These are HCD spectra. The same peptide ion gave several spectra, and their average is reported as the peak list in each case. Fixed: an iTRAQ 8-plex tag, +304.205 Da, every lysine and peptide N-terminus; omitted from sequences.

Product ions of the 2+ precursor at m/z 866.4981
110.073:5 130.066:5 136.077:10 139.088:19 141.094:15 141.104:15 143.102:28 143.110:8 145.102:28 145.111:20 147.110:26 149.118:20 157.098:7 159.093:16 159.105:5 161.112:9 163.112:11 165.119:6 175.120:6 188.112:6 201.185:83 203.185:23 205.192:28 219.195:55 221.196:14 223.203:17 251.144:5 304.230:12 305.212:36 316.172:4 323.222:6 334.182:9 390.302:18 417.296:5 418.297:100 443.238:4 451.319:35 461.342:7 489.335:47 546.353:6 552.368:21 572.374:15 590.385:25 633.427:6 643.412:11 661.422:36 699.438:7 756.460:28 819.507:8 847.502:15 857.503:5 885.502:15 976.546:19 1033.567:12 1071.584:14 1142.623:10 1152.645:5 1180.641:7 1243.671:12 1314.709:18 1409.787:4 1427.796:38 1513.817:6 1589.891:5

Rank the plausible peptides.
LATAWEGFTK
Confidence in the match: 0.99

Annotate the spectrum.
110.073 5 ?
130.066 5 ?
136.077 10 ?
139.088 19 ?
141.094 15 ?
141.104 15 ?
143.102 28 ?
143.110 8 ?
145.102 28 ?
145.111 20 ?
147.110 26 ?
149.118 20 ?
157.098 7 ?
159.093 16 W immonium
159.105 5 ?
161.112 9 ?
163.112 11 ?
165.119 6 ?
175.120 6 ?
188.112 6 ?
201.185 83 ?
203.185 23 ?
205.192 28 ?
219.195 55 ?
221.196 14 ?
223.203 17 ?
251.144 5 ?
304.230 12 ?
305.212 36 tag ion
316.172 4 ?
323.222 6 ?
334.182 9 ?
390.302 18 a1
417.296 5 ?
418.297 100 b1
443.238 4 ?
451.319 35 y1
461.342 7 a2
489.335 47 b2
546.353 6 ?
552.368 21 y2
572.374 15 b3-H2O
590.385 25 b3
633.427 6 a4
643.412 11 b4-H2O
661.422 36 b4
699.438 7 y3
756.460 28 y4
819.507 8 a5
847.502 15 b5
857.503 5 p-H2O^2
885.502 15 y5
976.546 19 b6
1033.567 12 b7
1071.584 14 y6
1142.623 10 y7
1152.645 5 a8
1180.641 7 b8
1243.671 12 y8
1314.709 18 y9
1409.787 4 ?
1427.796 38 ?
1513.817 6 ?
1589.891 5 ?

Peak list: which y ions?
y1, y2, y3, y4, y5, y6, y7, y8 and y9.

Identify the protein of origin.
Formate acetyltransferase 1 (pflB, P09373), residues 8 to 17.